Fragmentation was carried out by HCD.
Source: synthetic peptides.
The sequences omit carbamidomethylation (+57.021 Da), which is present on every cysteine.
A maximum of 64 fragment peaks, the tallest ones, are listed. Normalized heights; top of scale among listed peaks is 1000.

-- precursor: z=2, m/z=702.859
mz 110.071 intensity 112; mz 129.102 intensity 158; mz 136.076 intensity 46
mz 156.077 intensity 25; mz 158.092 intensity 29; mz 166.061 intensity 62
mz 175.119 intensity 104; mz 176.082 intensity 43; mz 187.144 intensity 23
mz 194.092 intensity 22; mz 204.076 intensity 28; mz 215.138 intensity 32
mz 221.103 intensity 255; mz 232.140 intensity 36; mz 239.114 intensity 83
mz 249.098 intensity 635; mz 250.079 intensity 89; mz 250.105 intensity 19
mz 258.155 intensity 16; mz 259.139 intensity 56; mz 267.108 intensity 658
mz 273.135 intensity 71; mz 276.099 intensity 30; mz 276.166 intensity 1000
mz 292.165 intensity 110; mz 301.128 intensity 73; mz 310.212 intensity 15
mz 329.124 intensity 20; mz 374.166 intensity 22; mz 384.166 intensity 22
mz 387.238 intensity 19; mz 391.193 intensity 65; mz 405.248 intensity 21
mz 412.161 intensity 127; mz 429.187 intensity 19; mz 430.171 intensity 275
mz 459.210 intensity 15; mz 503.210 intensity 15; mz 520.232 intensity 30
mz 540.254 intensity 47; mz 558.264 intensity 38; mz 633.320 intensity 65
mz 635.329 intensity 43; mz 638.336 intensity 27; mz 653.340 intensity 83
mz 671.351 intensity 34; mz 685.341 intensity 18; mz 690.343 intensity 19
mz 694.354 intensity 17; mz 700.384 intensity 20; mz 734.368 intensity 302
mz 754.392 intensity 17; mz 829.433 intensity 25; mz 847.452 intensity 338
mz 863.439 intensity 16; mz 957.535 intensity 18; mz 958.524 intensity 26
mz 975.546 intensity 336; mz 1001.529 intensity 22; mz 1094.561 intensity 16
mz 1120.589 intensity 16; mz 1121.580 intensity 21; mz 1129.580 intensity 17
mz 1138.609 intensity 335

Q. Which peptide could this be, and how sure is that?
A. EHYKITLEDTR
Match probability: 99%

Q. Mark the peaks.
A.
175.119  y1 +R
276.166  y2 +T
391.193  y3 +D
520.232  y4 +E
633.320  y5 +L
734.368  y6 +T
847.452  y7 +I
975.546  y8 +K
1138.609  y9 +Y
638.336  y10^2 +H
267.108  b2 +EH
430.171  b3 +Y
558.264  b4 +K
671.351  b5 +I
158.092  y1-NH3
258.155  y2-H2O
259.139  y2-NH3
374.166  y3-NH3
503.210  y4-NH3
829.433  y7-H2O
957.535  y8-H2O
958.524  y8-NH3
1120.589  y9-H2O
1121.580  y9-NH3
249.098  b2-H2O
412.161  b3-H2O
540.254  b4-H2O
653.340  b5-H2O
754.392  b6-H2O
239.114  a2
187.144  internal-IT-CO
215.138  internal-IT
273.135  internal-HY-CO
292.165  internal-YK
301.128  internal-HY
405.248  internal-YKI
459.210  internal-TLED
110.071  H immonium
136.076  Y immonium

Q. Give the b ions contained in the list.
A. b2, b3, b4 and b5.

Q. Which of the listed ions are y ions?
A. y1, y2, y3, y4, y5, y6, y7, y8, y9 and y10.